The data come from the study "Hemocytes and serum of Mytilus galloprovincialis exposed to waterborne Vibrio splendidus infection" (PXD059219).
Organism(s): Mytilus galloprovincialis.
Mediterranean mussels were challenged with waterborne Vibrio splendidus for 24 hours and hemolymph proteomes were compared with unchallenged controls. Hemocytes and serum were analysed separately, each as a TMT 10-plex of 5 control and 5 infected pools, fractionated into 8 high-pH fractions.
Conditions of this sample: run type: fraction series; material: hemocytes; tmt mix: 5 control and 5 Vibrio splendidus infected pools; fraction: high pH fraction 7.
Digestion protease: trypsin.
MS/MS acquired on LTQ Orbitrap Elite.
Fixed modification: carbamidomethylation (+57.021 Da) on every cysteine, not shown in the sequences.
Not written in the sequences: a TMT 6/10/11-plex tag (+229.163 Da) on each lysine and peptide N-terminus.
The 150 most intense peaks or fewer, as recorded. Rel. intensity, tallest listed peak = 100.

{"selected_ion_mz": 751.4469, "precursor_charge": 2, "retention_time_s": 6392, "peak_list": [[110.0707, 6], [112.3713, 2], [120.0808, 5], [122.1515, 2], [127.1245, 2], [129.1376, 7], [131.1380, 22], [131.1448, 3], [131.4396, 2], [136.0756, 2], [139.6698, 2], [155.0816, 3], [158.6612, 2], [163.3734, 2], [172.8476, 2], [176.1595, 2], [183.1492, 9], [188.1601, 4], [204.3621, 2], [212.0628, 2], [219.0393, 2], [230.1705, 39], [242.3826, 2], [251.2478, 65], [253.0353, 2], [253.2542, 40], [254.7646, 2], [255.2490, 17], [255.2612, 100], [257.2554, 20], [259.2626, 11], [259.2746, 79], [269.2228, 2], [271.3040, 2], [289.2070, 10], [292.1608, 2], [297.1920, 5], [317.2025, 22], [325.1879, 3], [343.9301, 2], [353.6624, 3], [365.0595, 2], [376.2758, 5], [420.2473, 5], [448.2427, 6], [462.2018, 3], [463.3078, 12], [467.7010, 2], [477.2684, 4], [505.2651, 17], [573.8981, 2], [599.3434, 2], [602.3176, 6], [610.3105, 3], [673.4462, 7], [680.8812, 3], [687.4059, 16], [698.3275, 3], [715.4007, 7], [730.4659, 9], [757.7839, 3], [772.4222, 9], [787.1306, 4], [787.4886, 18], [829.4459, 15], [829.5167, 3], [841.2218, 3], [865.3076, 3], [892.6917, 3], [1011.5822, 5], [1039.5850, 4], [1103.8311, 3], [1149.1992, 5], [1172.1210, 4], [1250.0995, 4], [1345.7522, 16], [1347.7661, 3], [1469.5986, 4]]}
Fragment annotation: 127.1245 [reporter]; 129.1376 [reporter]; 131.1380 [reporter]; 131.1448 [reporter]; 230.1705 [tag ion]; 289.2070 [a1]; 317.2025 [b1]; 325.1879 [int GPIG]; 376.2758 [y1]; 420.2473 [a2]; 448.2427 [b2]; 463.3078 [y2]; 477.2684 [a3]; 505.2651 [b3]; 602.3176 [b4]; 673.4462 [y4]; 687.4059 [a5]; 715.4007 [b5]; 730.4659 [y5]; 772.4222 [b6]; 787.4886 [y6]; 829.4459 [b7]; 1011.5822 [a9]; 1039.5850 [b9]
Rank 1: SMGPIGGPISK (prob. 0.99)
PTMs: only the fixed ones
Explained intensity: 34%
Cleavages seen: 9 of 10
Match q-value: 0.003
Neutral mass: 1500.879 Da